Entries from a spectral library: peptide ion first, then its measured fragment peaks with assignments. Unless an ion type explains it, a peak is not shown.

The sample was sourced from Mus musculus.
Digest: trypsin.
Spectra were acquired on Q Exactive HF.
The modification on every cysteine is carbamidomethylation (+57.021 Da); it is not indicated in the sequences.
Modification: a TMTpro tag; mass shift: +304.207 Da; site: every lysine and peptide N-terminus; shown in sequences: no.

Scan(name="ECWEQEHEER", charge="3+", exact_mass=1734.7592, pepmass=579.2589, data={159.092: (100, "Imm-W"), 175.119: (27, "y1"), 249.098: (10, "int. EH-H2O"), 267.108: (10, "int. EH"), 285.635: (11, "y4^2+"), 304.161: (30, "y2"), 305.214: (8, "whole tag"), 378.140: (9, "int. EHE-H2O"), 396.151: (5, "int. EHE"), 405.673: (6, "y6-NH3^2+"), 406.262: (7, "a1"), 433.204: (18, "y3"), 434.257: (48, "b1"), 553.237: (5, "y4-NH3"), 566.293: (22, "a2"), 570.263: (37, "y4"), 594.288: (59, "b2"), 681.297: (8, "y5-H2O"), 699.307: (18, "y5"), 752.373: (14, "a3"), 780.366: (15, "b3"), 809.354: (6, "y6-H2O"), 810.336: (17, "y6-NH3"), 827.365: (26, "y6"), 909.409: (10, "b4"), 938.395: (8, "y7-H2O"), 956.406: (17, "y7"), 1142.487: (5, "y8"), 1302.516: (7, "y9")})
Assignment confidence: firm

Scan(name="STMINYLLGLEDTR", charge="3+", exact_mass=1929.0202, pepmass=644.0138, data={136.076: (93, "Imm-Y"), 143.118: (6, "int. LG-CO"), 158.092: (7, "y1-NH3"), 171.113: (7, "int. LG"), 175.119: (17, "y1"), 228.134: (13, "int. IN"), 259.140: (9, "y2-NH3"), 276.167: (100, "y2"), 305.214: (7, "whole tag"), 391.194: (10, "y3"), 392.246: (10, "b1"), 475.284: (7, "b2-H2O"), 493.294: (27, "b2"), 520.236: (8, "y4"), 596.340: (11, "a3"), 606.324: (8, "b3-H2O"), 624.335: (93, "b3"), 633.321: (10, "y5"), 690.342: (75, "y6"), 709.424: (6, "a4"), 737.419: (43, "b4"), 803.426: (59, "y7"), 823.467: (6, "a5"), 851.462: (97, "b5"), 916.510: (17, "y8"), 986.530: (7, "a6"), 1014.525: (17, "b6"), 1079.574: (6, "y9")})
Assignment confidence: firm

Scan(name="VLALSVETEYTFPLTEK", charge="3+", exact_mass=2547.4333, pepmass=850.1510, data={120.081: (32, "Imm-F"), 136.076: (36, "Imm-Y"), 183.149: (28, "int. PL-CO"), 203.102: (9, "int. ET-CO"), 211.144: (16, "int. PL"), 213.087: (25, "int. ET-H2O"), 231.097: (21, "int. ET"), 247.107: (13, "int. YT-H2O"), 265.118: (10, "int. YT"), 305.214: (18, "whole tag"), 376.288: (10, "a1"), 404.282: (38, "b1"), 446.277: (10, "y5^2+"), 451.320: (56, "y1"), 517.367: (35, "b2"), 580.362: (33, "y2"), 588.404: (76, "b3"), 681.410: (64, "y3"), 701.488: (69, "b4"), 770.510: (79, "b5-H2O"), 788.520: (78, "b5"), 794.494: (20, "y4"), 869.578: (37, "b6-H2O"), 873.537: (9, "y5-H2O"), 887.589: (19, "b6"), 891.547: (100, "y5"), 1016.631: (37, "b7"), 1038.616: (14, "y6"), 1117.678: (10, "b8"), 1246.721: (12, "b9")})
Assignment confidence: firm